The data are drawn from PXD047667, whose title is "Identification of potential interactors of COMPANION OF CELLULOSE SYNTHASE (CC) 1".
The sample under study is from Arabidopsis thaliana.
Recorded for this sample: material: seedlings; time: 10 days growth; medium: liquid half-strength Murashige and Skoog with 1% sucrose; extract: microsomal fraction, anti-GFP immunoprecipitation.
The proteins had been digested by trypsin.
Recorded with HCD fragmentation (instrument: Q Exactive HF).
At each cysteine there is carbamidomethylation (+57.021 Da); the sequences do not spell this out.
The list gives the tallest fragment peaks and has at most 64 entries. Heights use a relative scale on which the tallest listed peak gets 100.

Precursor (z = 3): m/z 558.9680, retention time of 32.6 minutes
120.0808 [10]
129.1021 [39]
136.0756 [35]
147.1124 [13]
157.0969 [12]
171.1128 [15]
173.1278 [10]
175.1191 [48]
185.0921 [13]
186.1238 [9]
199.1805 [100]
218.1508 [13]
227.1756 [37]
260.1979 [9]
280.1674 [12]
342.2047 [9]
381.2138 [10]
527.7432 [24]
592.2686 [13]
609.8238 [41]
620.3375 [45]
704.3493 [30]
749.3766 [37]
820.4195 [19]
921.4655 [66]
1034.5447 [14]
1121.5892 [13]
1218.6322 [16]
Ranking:
* ILETPSLTAEGSSGGKK	very high
Chemical formula: C71H123N19O27
Calculated mass: 1673.8836 Da
Error: -0.8 ppm
Bonds covered: 9 of 16
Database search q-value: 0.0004
Observed mass: 1673.882 Da
Fragment annotation:
ion	m/z
y1	147.11
y7	620.34
y8	749.38
y9	820.42
y10	921.47
y11	1034.54
y12	1121.59
y13	1218.63
y13^2	609.82
b2	227.18
y1-H2O	129.10
a2	199.18
int(PS-CO)	157.10
int(PS)	185.09
int(GK)	186.12